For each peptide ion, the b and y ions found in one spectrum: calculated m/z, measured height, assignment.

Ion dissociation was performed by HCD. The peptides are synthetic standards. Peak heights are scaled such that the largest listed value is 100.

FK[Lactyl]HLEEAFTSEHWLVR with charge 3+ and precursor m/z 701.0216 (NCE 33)
175.1190 100 y1
274.1874 22 y2
348.1918 45 b2
355.7085 48 y5^2
364.1923 6 b5^2
387.2714 36 y3
428.7136 11 b6^2
463.7458 10 y7^2
464.2322 8 b7^2
485.2507 80 b3
514.2696 30 y8^2
573.3508 93 y4
587.8038 26 y9^2
598.3348 15 b4
623.3224 17 y10^2
687.8437 17 y11^2
710.4097 78 y5
752.3650 33 y12^2
808.9070 40 y13^2
839.4523 37 y6
856.4199 23 b6
877.4365 66 y14^2
926.4843 96 y7
927.4570 73 b7
1027.5320 98 y8
1074.5255 16 b8
1174.6003 45 y9
1245.6375 28 y10
1374.6801 21 y11
1391.6478 7 b11
1503.7227 27 y12
1616.8068 11 y13

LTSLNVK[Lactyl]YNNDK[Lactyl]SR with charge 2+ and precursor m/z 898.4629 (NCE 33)
175.1190 8 y1
215.1390 9 b2
262.1510 9 y2
302.1711 8 b3
415.2551 1 b4
462.2671 23 y3
529.2980 5 b5
577.2940 8 y4
584.7833 2 y8^2
628.3665 5 b6
691.3369 13 y5
691.3389 13 y10^2
805.3799 39 y6
828.4825 1 b7
968.4432 88 y7
1168.5593 100 y8
1267.6277 36 y9
1381.6707 40 y10
1494.7546 5 y11
1581.7867 9 y12

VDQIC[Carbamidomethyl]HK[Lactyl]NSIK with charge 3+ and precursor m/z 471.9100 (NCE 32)
147.1128 100 y1
215.1026 12 b2
260.1969 5 y2
331.1976 1 y5^2
343.1612 3 b3
347.2289 3 y3
399.7271 3 y6^2
456.2453 1 b4
461.2718 5 y4
477.2291 1 b7^2
634.3086 1 b10^2
661.3879 8 y5
798.4468 37 y6
953.4509 1 b7

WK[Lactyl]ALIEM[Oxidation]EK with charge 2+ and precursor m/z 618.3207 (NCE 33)
147.1128 11 y1
276.1554 7 y2
387.2027 37 b2
423.1908 22 y3
458.2398 23 b3
525.2810 3 y8^2
552.2334 26 y4
571.3239 6 b4
665.3174 26 y5
684.4079 1 b5
778.4015 33 y6
813.4505 1 b6
849.4387 100 y7
1049.5547 31 y8
1089.5286 1 b8

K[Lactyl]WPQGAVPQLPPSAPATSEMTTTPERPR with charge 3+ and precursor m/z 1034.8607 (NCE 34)
175.1190 13 y1
272.1717 4 y2
387.2027 13 b2
428.2728 5 y3
654.3682 5 y5
914.9465 3 y17^2
963.4729 39 y18^2
1020.0150 6 y19^2
1124.0593 6 b21^2
1132.5706 100 y21^2
1182.1049 4 y22^2
1217.5942 5 y10
1217.6234 5 y23^2
1246.1342 15 y24^2
1358.6898 25 y26^2

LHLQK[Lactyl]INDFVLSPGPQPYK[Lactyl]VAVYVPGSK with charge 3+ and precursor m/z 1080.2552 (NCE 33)
147.1128 19 y1
234.1448 8 y2
251.1503 19 b2
291.1663 16 y3
388.2191 100 y4
487.2875 14 y5
492.2929 10 b4
690.3821 7 y12^2
692.4090 23 b5
805.4930 21 b6
820.4564 16 y8
879.9749 28 y16^2
919.5247 13 y9
919.5359 13 b7
1034.5629 20 b8
1181.6313 31 b9
1280.6997 28 b10
1379.7570 31 y12
1393.7838 16 b11
1480.8158 27 b12

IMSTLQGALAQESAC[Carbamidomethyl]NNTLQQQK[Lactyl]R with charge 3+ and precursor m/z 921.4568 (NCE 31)
175.1190 100 y1
245.1318 38 b2
332.1638 5 b3
375.2350 63 y2
433.2115 19 b4
487.2749 4 y7^2
503.2936 52 y3
544.2964 4 y8^2
546.2956 21 b5
601.3178 1 y9^2
631.3522 73 y4
674.3542 3 b6
681.3331 2 y10^2
731.3756 3 b7
759.4108 93 y5
802.4128 12 b8
872.4948 56 y6
915.4968 16 b9
924.4369 2 y15^2
973.5425 31 y7
1087.5854 39 y8
1114.5925 7 b11
1201.6284 6 y9
1243.6351 1 b12